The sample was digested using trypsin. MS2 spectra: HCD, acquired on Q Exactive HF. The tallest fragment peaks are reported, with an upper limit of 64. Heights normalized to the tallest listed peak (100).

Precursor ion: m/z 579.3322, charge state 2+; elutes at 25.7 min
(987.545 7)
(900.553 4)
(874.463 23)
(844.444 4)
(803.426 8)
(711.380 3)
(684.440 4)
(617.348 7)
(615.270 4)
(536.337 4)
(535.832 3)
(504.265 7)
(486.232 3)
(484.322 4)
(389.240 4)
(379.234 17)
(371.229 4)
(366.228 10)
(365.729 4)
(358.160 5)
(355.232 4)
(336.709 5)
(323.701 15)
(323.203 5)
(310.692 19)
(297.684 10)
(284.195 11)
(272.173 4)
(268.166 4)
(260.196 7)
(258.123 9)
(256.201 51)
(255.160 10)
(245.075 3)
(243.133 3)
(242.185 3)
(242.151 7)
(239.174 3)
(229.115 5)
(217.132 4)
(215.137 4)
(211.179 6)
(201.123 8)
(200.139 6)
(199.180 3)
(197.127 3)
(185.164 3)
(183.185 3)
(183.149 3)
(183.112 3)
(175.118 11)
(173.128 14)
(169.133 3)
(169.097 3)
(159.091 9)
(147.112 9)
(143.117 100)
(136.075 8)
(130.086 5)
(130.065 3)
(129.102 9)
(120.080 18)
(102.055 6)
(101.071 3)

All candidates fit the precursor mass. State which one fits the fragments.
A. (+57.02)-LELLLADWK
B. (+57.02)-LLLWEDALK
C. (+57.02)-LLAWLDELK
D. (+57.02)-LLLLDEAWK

Option C, (+57.02)-LLAWLDELK. Count of matched b and y ions: 2 for A, 5 for B, 10 for C and 4 for D.

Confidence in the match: 90%
Fragment assignments: 102.055 = imm(E), 129.102 = y1-H2O, 130.086 = y1-NH3, 143.117 = a1, 147.112 = y1, 159.091 = imm(W), 201.123 = int(LD-CO), 215.137 = int(EL-CO), 229.115 = int(LD), 242.185 = y2-H2O, 243.133 = int(EL), 245.075 = int(DE), 256.201 = a2, 258.123 = int(AW), 260.196 = y2, 284.195 = b2, 355.232 = b3, 358.160 = int(LDE), 371.229 = y3-H2O, 389.240 = y3, 486.232 = int(AWLD), 504.265 = y4, 617.348 = y5, 803.426 = y6, 874.463 = y7, 987.545 = y8